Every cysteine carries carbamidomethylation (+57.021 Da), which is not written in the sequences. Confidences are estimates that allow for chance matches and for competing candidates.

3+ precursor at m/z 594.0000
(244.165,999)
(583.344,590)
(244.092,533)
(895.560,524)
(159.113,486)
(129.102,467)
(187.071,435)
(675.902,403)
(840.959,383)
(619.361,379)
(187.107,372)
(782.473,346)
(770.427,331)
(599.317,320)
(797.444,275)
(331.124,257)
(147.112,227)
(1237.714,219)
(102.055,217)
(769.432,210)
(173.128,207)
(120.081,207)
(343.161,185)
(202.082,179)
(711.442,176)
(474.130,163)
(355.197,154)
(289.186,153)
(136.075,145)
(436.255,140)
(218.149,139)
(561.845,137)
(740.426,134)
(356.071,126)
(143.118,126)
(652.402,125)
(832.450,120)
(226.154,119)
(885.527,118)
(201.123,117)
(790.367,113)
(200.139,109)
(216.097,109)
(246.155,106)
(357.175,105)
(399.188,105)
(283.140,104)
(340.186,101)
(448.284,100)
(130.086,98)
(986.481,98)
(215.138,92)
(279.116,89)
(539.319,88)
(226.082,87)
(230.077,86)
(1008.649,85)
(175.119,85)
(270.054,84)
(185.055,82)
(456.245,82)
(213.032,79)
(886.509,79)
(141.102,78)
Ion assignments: {"immonium E": 102.055, "y1-18": 129.102, "y1-17": 130.086, "y1": 147.112, "a2": 159.113, "b2": 187.107, "internal-AK": 200.139, "internal-SN": 202.082, "internal-NE-28": 216.097, "internal-NE-18": 226.082, "y2-18": 226.154, "internal-DN": 230.077, "internal-NE": 244.092, "y2": 244.165, "b3-18": 283.140, "internal-SNE": 331.124, "internal-PIE": 340.186, "internal-IDN": 343.161, "y3-18": 355.197, "internal-NEI": 357.175, "y8(2+)": 448.284, "internal-IDNI": 456.245, "y10(2+)": 561.845, "y5": 583.344, "y11(2+)": 619.361, "y12(2+)": 675.902, "y6": 711.442, "y13(2+)": 740.426, "y7": 782.473, "y14(2+)": 797.444, "y15-17(2+)": 832.450, "y15(2+)": 840.959, "y8": 895.560, "y9": 1008.649, "y11": 1237.714}
Leading candidate: VSNEIDNILAKPIEPK
Reliability: firm
Molecular formula: C79H134N20O26
Cleavages seen: 13 of 15
Protein match: CRAL-TRIO domain-containing protein (MARPO_0030s0043, A0A2R6X871)
Residues: 82-97
Observed mass: 1778.978 Da
Order taken from the database: P12-E14

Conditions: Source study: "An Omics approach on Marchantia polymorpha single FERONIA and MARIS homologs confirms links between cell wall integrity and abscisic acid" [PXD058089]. Organism: Marchantia polymorpha. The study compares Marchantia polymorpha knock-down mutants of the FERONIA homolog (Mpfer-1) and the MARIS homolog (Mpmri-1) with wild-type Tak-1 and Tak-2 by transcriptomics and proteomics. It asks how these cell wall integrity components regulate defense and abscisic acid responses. The sample: run type: fraction series; material: thallus with rhizoids; pooled conditions: Tak-1, Tak-2, Mpfer-1, Mpmri-1; extract: strong cation exchange fractionation; fraction: SCX fraction 6. Enzyme used for proteolysis: trypsin. Instrument: Q Exactive Plus; fragmentation: HCD.